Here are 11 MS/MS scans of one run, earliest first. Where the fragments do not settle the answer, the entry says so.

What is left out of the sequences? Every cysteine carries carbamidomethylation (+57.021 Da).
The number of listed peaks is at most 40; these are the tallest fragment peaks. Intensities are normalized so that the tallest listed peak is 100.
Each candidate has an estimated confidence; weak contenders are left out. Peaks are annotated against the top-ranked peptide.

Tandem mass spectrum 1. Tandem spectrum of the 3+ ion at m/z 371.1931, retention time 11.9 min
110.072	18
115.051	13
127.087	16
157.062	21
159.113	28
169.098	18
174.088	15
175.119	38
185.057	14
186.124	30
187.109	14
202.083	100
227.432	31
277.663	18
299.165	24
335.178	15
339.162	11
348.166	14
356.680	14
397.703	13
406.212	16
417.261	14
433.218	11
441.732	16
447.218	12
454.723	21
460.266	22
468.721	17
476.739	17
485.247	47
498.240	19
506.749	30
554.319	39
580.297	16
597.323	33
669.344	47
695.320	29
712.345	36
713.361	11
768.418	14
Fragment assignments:
y1: 175.119
y3: 460.266
y4: 597.323
y4^2: 299.165
y5: 712.345
y5^2: 356.680
y6^2: 406.212
y8^2: 506.749
b2: 187.109
y4-NH3: 580.297
y5-NH3: 695.320
y5-NH3^2: 348.166
y6-NH3^2: 397.703
y7-NH3^2: 454.723
y8-NH3^2: 498.240
b2-H2O: 169.098
a2: 159.113
int SN-CO: 174.088
int SN: 202.083
H immonium: 110.072
Matches:
* VSNVDHNK[Carbamyl]R, probability 70%
* [Carbamyl]-VSNVDHNKR, probability 10%
The fragments leave the site open.

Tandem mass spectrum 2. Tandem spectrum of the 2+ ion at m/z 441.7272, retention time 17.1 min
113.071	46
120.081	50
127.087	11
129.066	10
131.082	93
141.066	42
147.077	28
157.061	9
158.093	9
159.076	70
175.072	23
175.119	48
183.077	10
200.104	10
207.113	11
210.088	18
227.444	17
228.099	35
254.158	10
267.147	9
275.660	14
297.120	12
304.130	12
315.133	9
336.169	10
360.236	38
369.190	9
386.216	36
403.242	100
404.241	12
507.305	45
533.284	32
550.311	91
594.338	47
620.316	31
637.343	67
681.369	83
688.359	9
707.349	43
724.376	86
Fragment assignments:
y1: 175.119
y3: 403.242
y4: 550.311
y4^2: 275.660
y5: 637.343
y6: 724.376
b2: 159.076
y1-NH3: 158.093
y3-NH3: 386.216
y4-NH3: 533.284
y4-NH3^2: 267.147
y5-NH3: 620.316
y6-NH3: 707.349
b2-H2O: 141.066
b3-H2O: 228.099
b4-H2O: 315.133
a2: 131.082
int SS-CO: 147.077
int SS-H2O: 157.061
int SS: 175.072
F immonium: 120.081
Matches:
* GTSSFGK[Carbamyl]R, probability 85%
Chemical formula: C36H59N13O13
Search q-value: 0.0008
Protein match: Large ribosomal subunit protein eL37 (RPL37, P61927)
Protein positions: 4-11

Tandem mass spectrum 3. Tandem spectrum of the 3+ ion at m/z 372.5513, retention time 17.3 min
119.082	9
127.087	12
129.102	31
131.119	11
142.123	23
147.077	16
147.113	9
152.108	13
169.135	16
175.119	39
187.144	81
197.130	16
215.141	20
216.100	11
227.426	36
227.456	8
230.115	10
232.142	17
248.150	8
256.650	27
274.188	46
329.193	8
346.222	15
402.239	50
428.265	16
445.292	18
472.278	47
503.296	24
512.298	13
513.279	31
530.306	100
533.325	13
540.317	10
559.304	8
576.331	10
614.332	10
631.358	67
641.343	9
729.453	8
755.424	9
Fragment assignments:
y1: 175.119
y2: 346.222
y3: 445.292
y4: 576.331
b2: 216.100
b5: 540.317
y2-NH3: 329.193
y3-NH3: 428.265
y4-NH3: 559.304
y6-NH3: 755.424
Matches:
* SQKPVMVK[Carbamyl]R, probability 90%
Chemical formula: C47H86N16O13S
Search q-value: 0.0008
Protein match: Large ribosomal subunit protein eL28 (RPL28, P46779)
Protein positions: 120-128

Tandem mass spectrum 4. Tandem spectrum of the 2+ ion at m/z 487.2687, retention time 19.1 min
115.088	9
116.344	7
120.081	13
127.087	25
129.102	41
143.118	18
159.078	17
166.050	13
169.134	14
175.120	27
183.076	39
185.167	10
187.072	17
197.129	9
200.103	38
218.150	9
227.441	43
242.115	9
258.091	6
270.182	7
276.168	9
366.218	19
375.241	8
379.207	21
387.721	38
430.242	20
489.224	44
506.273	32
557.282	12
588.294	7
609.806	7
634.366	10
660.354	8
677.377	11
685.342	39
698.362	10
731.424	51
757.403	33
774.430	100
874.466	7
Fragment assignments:
y1: 175.120
y2: 276.168
y3: 375.241
y4: 506.273
y5: 677.377
y6: 774.430
y6^2: 387.721
b2: 200.103
b6: 698.362
y5-NH3: 660.354
y6-NH3: 757.403
y6-NH3^2: 379.207
b2-NH3: 183.076
Matches:
* AQPK[Carbamyl]MVTR, probability 90%
Chemical formula: C40H72N14O12S
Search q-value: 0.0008

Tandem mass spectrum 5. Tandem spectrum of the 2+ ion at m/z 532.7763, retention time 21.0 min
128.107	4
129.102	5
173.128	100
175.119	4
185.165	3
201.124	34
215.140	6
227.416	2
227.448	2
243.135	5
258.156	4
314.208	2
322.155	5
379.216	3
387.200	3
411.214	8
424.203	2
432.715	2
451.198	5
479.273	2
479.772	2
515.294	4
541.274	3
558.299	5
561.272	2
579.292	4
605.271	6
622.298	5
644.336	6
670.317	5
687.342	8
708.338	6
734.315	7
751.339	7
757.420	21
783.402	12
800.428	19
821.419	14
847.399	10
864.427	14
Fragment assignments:
y1: 175.119
y2: 322.155
y3: 451.198
y4: 622.298
y5: 751.339
y6: 864.427
y6^2: 432.715
b2: 201.124
b3: 314.208
y2-CH4SO: 258.156
y3-CH4SO: 387.200
y4-CH4SO: 558.299
y4-NH3: 605.271
y5-CH4SO: 687.342
y5-NH3: 734.315
y6-CH4SO: 800.428
y6-NH3: 847.399
y6-NH3^2: 424.203
a2: 173.128
int LE-CO: 215.140
int LE: 243.135
Matches:
* TVLEK[Carbamyl]EM[Oxidation]R, probability 90%
Chemical formula: C43H77N13O16S
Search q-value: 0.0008
Protein match: GTP-binding protein 4 (GTPBP4, Q9BZE4)
Protein positions: 518-525

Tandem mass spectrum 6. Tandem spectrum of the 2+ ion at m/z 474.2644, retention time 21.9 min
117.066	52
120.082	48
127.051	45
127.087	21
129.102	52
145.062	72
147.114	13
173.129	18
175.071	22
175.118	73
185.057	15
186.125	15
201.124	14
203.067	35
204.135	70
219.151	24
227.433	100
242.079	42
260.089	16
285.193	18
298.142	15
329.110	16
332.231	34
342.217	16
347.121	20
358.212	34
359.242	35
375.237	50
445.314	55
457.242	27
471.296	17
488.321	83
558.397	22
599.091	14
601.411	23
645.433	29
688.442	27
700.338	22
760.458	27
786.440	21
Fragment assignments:
y1: 147.114
y2: 204.135
y3: 375.237
y4: 488.321
y5: 601.411
y6: 688.442
b2: 145.062
b3: 260.089
b4: 347.121
y1-H2O: 129.102
y2-H2O: 186.125
y3-NH3: 358.212
y4-NH3: 471.296
y7-NH3: 786.440
b2-H2O: 127.051
b3-H2O: 242.079
b4-H2O: 329.110
a2: 117.066
int SL-CO: 173.129
int SD-CO: 175.071
int SD-H2O: 185.057
int SL: 201.124
int SD: 203.067
int IK[Carbamyl]: 285.193
int IK[Carbamyl]G: 342.217
Matches:
* GSDSLIK[Carbamyl]GK, probability 90%
Chemical formula: C39H70N12O15
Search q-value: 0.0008
Protein match: Prohibitin-2 (PHB2, Q99623)
Protein positions: 290-298

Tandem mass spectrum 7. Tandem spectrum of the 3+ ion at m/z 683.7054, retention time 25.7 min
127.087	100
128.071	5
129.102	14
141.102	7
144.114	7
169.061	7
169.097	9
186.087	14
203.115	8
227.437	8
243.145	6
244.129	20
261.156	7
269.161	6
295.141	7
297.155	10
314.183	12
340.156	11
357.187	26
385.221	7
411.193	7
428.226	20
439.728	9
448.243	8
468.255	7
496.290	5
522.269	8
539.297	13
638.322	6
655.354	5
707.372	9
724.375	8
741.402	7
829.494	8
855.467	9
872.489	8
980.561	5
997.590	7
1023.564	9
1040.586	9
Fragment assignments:
b5: 522.269
Matches:
* QQPPAVQFVPPLPEWKTS, probability 45%

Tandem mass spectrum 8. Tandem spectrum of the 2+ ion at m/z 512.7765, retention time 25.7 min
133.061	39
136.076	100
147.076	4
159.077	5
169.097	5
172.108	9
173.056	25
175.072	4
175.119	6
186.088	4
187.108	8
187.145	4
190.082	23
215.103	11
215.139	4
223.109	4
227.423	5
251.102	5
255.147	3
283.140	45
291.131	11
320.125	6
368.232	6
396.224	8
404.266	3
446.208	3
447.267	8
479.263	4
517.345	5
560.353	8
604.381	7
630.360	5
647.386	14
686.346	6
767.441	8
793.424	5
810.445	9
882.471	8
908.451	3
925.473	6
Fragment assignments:
y1: 175.119
y3: 447.267
y4: 560.353
y5: 647.386
y6: 810.445
y7: 925.473
b2: 215.103
y5-NH3: 630.360
y6-NH3: 793.424
y7-NH3: 908.451
a2: 187.108
int IT-CO: 187.145
int IT: 215.139
int YS-CO: 223.109
int YS: 251.102
Y immonium: 136.076
Matches:
* VDYSITK[Carbamyl]R, probability 90%
Chemical formula: C44H73N13O15
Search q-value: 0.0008
Protein match: Transformer-2 protein homolog alpha (TRA2A, Q13595)
Protein positions: 192-199

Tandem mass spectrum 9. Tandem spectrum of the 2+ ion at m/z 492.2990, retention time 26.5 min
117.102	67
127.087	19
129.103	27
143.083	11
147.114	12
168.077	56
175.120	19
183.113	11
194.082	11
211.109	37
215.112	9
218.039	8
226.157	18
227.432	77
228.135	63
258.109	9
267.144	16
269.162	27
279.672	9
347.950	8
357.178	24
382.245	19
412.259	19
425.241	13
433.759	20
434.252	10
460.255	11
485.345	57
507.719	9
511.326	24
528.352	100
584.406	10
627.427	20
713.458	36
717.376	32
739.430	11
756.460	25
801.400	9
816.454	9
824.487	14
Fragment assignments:
y1: 147.114
y4: 528.352
y5: 627.427
y6: 756.460
b2: 228.135
b3: 357.178
y1-H2O: 129.103
y4-NH3: 511.326
y6-NH3: 739.430
y7-H2O^2: 433.759
y7-NH3^2: 434.252
b2-NH3: 211.109
int PK[Carbamyl]L: 382.245
Matches:
* VQEVPK[Carbamyl]LK, probability 90%
Chemical formula: C44H78N12O13
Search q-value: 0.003
Protein match: Large ribosomal subunit protein eL18 (RPL18, Q07020)
Protein positions: 92-99

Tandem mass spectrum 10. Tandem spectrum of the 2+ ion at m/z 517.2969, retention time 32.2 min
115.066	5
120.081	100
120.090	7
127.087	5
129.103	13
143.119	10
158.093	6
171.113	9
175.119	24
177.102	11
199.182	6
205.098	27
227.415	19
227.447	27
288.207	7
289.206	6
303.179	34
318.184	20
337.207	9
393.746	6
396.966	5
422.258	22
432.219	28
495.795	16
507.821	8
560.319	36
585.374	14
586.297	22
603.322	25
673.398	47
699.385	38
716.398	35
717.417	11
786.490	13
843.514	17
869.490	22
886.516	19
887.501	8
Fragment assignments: no assignments
Matches: unassigned

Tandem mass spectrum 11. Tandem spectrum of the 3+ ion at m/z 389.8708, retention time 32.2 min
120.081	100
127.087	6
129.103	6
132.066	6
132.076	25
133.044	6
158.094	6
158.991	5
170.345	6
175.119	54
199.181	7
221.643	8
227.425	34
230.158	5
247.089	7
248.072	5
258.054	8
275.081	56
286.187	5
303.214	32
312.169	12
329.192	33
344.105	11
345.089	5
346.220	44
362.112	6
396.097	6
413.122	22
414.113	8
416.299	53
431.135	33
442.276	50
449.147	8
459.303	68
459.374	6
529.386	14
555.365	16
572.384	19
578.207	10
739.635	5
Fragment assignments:
y1: 175.119
y2: 346.220
y3: 459.303
y3^2: 230.158
y4: 572.384
b2: 275.081
b3: 362.112
b4: 449.147
y1-NH3: 158.094
y2-NH3: 329.192
y3-NH3: 442.276
y3-NH3^2: 221.643
y4-NH3: 555.365
b2-NH3: 258.054
b3-H2O: 344.105
b3-NH3: 345.089
b4-H2O: 431.135
b5-H2O: 578.207
a2: 247.089
int CS: 248.072
F immonium: 120.081
C(cam) immonium: 133.044
Matches:
* NCSSFLIK[Carbamyl]R, probability 90%
Chemical formula: C49H82N16O15S
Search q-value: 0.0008
Protein match: Large ribosomal subunit protein eL28 (RPL28, P46779)
Protein positions: 12-20

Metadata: Material from Homo sapiens was analysed. Enzyme: trypsin. Fragmentation was carried out by HCD, with timsTOF Pro as the instrument.